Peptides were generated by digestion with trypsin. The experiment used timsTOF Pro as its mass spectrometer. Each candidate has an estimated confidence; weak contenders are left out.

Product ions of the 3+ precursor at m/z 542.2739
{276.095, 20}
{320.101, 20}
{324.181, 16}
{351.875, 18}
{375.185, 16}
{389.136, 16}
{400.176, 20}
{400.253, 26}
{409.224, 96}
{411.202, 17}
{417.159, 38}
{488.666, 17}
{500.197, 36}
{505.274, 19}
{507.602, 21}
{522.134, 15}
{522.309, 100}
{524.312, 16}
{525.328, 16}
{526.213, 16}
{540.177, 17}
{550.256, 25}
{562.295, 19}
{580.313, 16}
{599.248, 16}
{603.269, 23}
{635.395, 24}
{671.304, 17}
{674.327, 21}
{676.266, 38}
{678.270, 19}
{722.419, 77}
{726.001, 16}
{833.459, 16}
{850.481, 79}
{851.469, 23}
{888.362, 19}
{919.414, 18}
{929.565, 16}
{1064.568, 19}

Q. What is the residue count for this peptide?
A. It has 15 residues.

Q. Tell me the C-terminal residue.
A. The residue is arginine (R).

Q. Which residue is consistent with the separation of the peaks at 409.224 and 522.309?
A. Here the gap is 113.085, a match for leucine or isoleucine (L/I) with its residue mass of 113.084.

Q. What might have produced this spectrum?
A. {"SATDSVDVQSILPHR": "very high, 99%"}

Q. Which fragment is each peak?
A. y3 at 409.224 | y4 at 522.309 | y5 at 635.395 | y6 at 722.419 | y7 at 850.481 | y9 at 1064.568 | b7 at 676.266 | y4-17 at 505.274 | y7-17 at 833.459

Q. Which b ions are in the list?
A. b7.

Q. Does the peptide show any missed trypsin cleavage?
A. No missed sites.